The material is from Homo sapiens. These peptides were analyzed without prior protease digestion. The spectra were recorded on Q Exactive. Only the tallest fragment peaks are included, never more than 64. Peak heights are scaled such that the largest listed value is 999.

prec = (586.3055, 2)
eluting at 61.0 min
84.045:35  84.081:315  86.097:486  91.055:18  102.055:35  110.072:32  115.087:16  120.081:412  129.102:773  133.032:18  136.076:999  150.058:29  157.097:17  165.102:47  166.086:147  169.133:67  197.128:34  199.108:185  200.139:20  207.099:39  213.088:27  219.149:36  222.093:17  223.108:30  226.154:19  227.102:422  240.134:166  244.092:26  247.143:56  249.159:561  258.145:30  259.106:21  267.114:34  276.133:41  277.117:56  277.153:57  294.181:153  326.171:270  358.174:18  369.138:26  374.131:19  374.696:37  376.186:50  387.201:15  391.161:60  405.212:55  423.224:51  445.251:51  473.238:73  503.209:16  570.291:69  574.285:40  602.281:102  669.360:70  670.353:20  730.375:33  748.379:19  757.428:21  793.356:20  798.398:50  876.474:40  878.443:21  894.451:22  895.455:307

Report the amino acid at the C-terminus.
Phenylalanine, F.

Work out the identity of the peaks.
136.076 -> Y immonium, 249.159 -> a2, 86.097 -> L/I immonium, 227.102 -> int PE, 120.081 -> F immonium, 84.081 -> K-NH3 immonium, 895.455 -> y7, 326.171 -> int PEV, 199.108 -> int PE-CO, 240.134 -> int EK-H2O, 294.181 -> y2, 166.086 -> y1, 602.281 -> int PEVFE, 473.238 -> int PEVF, 669.360 -> y5, 570.291 -> y4, 277.153 -> b2, 247.143 -> int VF, 277.117 -> int FE, 405.212 -> y3-H2O, 423.224 -> y3, 376.186 -> int EVF, 798.398 -> y6, 219.149 -> int VF-CO, 102.055 -> E immonium, 84.045 -> E-H2O immonium, 730.375 -> int PEVFEK, 258.145 -> int EK, 259.106 -> int FE-H2O, 358.174 -> int EVF-H2O

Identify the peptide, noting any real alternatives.
LYPEVFEKF 0.99

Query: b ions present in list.
b2.